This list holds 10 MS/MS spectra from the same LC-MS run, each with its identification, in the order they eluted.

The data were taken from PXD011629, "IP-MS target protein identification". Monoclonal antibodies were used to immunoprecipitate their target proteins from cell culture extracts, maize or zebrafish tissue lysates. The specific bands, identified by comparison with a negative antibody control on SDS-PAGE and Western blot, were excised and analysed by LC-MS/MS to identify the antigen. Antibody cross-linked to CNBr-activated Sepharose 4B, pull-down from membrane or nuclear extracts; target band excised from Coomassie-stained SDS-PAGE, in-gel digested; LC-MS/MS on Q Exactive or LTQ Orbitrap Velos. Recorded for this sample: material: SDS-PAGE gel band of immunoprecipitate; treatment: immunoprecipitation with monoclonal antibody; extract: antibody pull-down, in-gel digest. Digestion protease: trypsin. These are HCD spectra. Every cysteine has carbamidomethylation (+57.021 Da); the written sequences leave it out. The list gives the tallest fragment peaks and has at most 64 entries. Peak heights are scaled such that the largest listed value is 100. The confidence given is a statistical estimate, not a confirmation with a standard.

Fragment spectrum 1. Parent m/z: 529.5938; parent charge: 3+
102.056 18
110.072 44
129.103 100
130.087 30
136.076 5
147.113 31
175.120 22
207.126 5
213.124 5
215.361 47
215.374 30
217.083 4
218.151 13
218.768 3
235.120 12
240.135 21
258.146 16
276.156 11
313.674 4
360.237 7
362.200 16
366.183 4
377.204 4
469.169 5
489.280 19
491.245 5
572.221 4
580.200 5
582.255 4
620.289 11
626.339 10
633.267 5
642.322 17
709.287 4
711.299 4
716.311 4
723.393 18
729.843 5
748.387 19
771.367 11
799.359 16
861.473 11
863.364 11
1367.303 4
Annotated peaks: immonium E at 102.056, immonium H at 110.072, y1-H2O at 129.103, y1-NH3 at 130.087, y1 at 147.113, b2-H2O at 240.135, b2 at 258.146, y2 at 276.156, y6-NH3^2 at 366.183, y3 at 377.204, internal SEDH at 469.169, y4 at 491.245, b5-NH3 at 572.221, y5 at 620.289, b6-NH3 at 709.287, y12^2 at 729.843, y6 at 748.387, y7 at 861.473
Rank 1: KESEDHLKENTEK
Confidence in the match: confident

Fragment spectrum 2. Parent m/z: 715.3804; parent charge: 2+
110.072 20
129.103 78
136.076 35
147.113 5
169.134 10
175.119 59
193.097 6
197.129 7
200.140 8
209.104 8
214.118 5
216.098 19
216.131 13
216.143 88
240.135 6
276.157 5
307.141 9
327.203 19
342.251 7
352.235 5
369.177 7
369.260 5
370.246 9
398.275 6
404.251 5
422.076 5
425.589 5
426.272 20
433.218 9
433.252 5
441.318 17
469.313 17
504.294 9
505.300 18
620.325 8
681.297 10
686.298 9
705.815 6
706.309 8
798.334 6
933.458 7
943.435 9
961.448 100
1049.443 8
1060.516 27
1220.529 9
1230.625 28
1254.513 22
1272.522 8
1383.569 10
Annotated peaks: y1-H2O at 129.103, y1 at 147.113, b2 at 200.140, b3-NH3 at 240.135, y2 at 276.157, a4 at 342.251, b4-H2O at 352.235, b4 at 370.246, internal KGLV at 398.275, y3 at 404.251, a5 at 441.318, b5 at 469.313, y4 at 505.300, y5 at 620.325, internal PEDDTK at 686.298, y8-H2O at 943.435, y8 at 961.448, y9 at 1060.516, y11 at 1230.625
Rank 1: AKGLVPEDDTKEK
Confidence in the match: confident

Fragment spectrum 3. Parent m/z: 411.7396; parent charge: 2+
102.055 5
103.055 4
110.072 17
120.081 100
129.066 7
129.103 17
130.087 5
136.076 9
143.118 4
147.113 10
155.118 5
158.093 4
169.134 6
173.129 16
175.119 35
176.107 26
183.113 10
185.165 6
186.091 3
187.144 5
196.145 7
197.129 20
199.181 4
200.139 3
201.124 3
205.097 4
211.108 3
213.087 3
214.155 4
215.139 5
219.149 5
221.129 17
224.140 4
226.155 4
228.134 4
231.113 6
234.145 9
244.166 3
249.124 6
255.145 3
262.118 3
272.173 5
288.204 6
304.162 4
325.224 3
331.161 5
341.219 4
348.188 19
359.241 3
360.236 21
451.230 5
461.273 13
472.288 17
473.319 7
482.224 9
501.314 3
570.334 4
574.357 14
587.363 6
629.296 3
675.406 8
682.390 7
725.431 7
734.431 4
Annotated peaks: immonium F at 120.081, y1-H2O at 129.103, y1-NH3 at 130.087, y1 at 147.113, a2 at 221.129, b2-H2O at 231.113, y2 at 234.145, b2 at 249.124, y3-NH3 at 331.161, internal IIN at 341.219, y3 at 348.188, y4 at 461.273, y5 at 574.357, y6 at 675.406
Rank 1: FTIINSK
Confidence in the match: confident

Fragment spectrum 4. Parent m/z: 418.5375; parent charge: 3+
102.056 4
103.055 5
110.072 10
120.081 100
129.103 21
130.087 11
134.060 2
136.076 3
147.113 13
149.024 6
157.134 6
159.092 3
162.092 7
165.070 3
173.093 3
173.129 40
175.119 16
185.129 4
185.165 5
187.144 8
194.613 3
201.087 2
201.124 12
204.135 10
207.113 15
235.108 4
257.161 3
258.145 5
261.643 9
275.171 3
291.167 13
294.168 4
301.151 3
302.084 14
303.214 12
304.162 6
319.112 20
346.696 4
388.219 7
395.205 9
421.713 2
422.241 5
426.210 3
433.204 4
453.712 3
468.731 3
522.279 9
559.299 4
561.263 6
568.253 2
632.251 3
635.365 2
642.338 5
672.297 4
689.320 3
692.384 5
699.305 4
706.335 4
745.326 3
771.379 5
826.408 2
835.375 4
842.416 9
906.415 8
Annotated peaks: immonium E at 102.056, immonium H at 110.072, immonium F at 120.081, y1-H2O at 129.103, y1-NH3 at 130.087, y1 at 147.113, a2 at 207.113, b2 at 235.108, y2-H2O at 257.161, y2-NH3 at 258.145, y2 at 275.171, y7-CH4SO^2 at 421.713, y3 at 422.241, y7^2 at 453.712, y4 at 559.299, y5-CH4SO at 642.338, y5 at 706.335, y6-CH4SO at 771.379, y6 at 835.375, y7-CH4SO at 842.416, y7 at 906.415
Rank 1: FSLAEM[Oxidation]HFQK
Confidence in the match: confident

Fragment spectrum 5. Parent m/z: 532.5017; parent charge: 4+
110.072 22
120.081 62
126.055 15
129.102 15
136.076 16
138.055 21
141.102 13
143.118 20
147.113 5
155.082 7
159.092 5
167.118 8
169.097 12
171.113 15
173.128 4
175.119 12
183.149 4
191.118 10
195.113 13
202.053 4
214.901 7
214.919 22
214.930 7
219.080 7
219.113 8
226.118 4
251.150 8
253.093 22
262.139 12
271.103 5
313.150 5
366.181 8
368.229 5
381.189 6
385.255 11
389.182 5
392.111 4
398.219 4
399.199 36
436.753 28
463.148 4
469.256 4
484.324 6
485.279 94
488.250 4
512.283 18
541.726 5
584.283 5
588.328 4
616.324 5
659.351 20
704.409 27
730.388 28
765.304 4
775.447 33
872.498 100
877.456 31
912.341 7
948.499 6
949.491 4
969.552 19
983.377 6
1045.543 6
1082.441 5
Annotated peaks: immonium H at 110.072, immonium F at 120.081, y1-H2O at 129.102, immonium Y at 136.076, a2 at 143.118, y1 at 147.113, b2 at 171.113, y2 at 262.139, internal FAF at 366.181, y3-H2O at 381.189, internal M[Oxidation]ED at 392.111, internal FLH at 398.219, y3 at 399.199, internal AM[Oxidation]ED at 463.148, internal AFLH at 469.256, y4 at 512.283, b9^2 at 541.726, y5 at 659.351, y6 at 730.388, y7 at 877.456, y8 at 948.499, y9 at 1045.543, b9 at 1082.441
Rank 1: VAM[Oxidation]EDYKDNPAFAFLHDK
Confidence in the match: confident

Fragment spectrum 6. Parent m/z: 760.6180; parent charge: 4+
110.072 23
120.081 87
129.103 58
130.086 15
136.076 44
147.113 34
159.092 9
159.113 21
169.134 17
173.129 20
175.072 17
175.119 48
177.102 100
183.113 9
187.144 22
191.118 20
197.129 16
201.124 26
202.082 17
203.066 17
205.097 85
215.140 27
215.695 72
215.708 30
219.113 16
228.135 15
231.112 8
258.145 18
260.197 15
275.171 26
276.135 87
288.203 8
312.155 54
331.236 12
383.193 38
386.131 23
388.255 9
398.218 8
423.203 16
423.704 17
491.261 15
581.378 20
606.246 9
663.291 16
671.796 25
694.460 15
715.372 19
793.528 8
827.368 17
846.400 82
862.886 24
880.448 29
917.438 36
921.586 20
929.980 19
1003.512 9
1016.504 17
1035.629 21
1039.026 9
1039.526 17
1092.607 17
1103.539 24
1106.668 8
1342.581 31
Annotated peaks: immonium H at 110.072, y1-H2O at 129.103, y1-NH3 at 130.086, immonium Y at 136.076, y1 at 147.113, immonium W at 159.092, internal SGG at 202.082, internal SVA at 258.145, internal PVD at 312.155, internal PVDA at 383.193, y7^2 at 423.704, y4 at 491.261, b11-H2O^2 at 606.246, b12^2 at 671.796, b15^2 at 827.368, y7 at 846.400, b16^2 at 862.886, y8 at 917.438, y9 at 1016.504, y10 at 1103.539, b12 at 1342.581
Rank 1: ESGGHHYVNM[Oxidation]TLPVDAVISVAPEETWGK
Confidence in the match: probable

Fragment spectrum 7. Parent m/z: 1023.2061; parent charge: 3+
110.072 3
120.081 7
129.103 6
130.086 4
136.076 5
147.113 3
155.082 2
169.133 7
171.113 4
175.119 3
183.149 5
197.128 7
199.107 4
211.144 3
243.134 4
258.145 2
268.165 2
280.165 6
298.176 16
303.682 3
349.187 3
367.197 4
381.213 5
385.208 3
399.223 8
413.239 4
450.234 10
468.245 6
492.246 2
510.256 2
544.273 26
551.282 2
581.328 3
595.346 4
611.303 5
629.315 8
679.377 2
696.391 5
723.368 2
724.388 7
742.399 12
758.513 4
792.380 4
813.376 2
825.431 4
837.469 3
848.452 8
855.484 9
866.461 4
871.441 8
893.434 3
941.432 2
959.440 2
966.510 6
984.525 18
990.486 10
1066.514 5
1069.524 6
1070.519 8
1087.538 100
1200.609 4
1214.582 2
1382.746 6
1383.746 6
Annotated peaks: y1-H2O at 129.103, y1-NH3 at 130.086, y1 at 147.113, internal PV-CO at 169.133, b2 at 171.113, internal IP-CO at 183.149, internal PV at 197.128, internal TP at 199.107, internal IP at 211.144, internal LE at 243.134, y2-NH3 at 258.145, internal PSI-H2O at 280.165, internal PSI at 298.176, internal PVTS at 385.208, internal PSIT at 399.223, b4 at 413.239, y10^2 at 544.273, internal PSITPV at 595.346, b6-H2O at 611.303, b6 at 629.315, b7-H2O at 724.388, b7 at 742.399, y7 at 792.380, b8-H2O at 837.469, b8 at 855.484, y8 at 893.434, b9-H2O at 966.510, b9 at 984.525, y9 at 990.486, y10-H2O at 1069.524, y10-NH3 at 1070.519, y10 at 1087.538, b13 at 1382.746, b13+i at 1383.746
Rank 1: LGLESEILEPSITPVTSTIPPTSTSNQQK
Confidence in the match: probable

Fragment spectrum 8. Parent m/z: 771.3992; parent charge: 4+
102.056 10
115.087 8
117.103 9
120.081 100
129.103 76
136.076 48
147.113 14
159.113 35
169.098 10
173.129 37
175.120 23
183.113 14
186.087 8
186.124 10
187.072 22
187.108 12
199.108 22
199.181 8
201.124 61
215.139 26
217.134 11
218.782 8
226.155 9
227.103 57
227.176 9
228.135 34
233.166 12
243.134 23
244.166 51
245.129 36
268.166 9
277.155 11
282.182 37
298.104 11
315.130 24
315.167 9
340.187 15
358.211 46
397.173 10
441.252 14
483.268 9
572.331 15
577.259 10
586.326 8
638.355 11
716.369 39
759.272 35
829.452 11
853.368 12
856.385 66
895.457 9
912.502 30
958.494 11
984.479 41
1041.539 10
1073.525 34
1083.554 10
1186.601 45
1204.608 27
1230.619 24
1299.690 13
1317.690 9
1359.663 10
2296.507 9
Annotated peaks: immonium E at 102.056, immonium F at 120.081, y1-H2O at 129.103, immonium Y at 136.076, y1 at 147.113, a2 at 173.129, b2-H2O at 183.113, b2 at 201.124, y2-H2O at 226.155, y2 at 244.166, b3-H2O at 282.182, internal QGE at 315.130, internal SVQ at 315.167, y3 at 358.211, y7 at 856.385, y16-H2O^2 at 958.494, y8 at 984.479, b19-NH3^2 at 1041.539, y9 at 1083.554, y10 at 1230.619, y11 at 1359.663
Rank 1: LSVQGEVSTFTGKLYIEFVKGYYDNPK
Confidence in the match: probable

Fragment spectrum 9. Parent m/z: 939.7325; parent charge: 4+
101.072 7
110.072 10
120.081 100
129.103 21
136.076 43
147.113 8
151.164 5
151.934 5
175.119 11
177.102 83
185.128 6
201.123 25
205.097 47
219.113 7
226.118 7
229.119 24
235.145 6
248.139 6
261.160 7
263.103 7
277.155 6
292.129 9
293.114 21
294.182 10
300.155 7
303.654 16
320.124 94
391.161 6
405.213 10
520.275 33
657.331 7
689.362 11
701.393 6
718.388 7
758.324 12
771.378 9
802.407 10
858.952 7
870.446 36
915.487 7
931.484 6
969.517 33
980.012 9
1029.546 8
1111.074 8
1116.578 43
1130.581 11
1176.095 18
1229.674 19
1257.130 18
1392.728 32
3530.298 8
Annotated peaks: immonium Q at 101.072, immonium H at 110.072, immonium F at 120.081, immonium Y at 136.076, y1 at 175.119, b2-NH3 at 226.118, internal DIA at 300.155, internal QIY at 405.213, b6 at 689.362, y13^2 at 802.407, y14^2 at 858.952, y15^2 at 915.487, b8 at 931.484, y16^2 at 980.012, y17^2 at 1029.546, y18^2 at 1111.074, b10 at 1130.581, y20^2 at 1257.130
Rank 1: NKDIAFLEAQIYEYVEILGEQRHLTHENVQR
Confidence in the match: probable

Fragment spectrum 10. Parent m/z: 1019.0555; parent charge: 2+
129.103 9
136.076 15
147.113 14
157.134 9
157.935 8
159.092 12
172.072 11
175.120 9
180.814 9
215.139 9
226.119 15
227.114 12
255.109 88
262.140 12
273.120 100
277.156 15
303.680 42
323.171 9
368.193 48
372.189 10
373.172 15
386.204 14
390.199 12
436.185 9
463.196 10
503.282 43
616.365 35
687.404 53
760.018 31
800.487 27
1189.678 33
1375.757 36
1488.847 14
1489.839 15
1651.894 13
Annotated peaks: y1-H2O at 129.103, immonium Y at 136.076, y1 at 147.113, immonium W at 159.092, b2 at 172.072, internal TI at 215.139, b3-H2O at 255.109, y2 at 262.140, b3 at 273.120, internal IY at 277.156, b4-H2O at 368.193, y3-H2O at 372.189, y3-NH3 at 373.172, b4 at 386.204, y3 at 390.199, internal WEF at 463.196, y4 at 503.282, y5 at 616.365, y6 at 687.404, y7 at 800.487, y10 at 1189.678, y11 at 1375.757, y12 at 1488.847, y12+i at 1489.839, y13 at 1651.894
Rank 1: GNTIYLWEFLLALLQDK
Confidence in the match: confident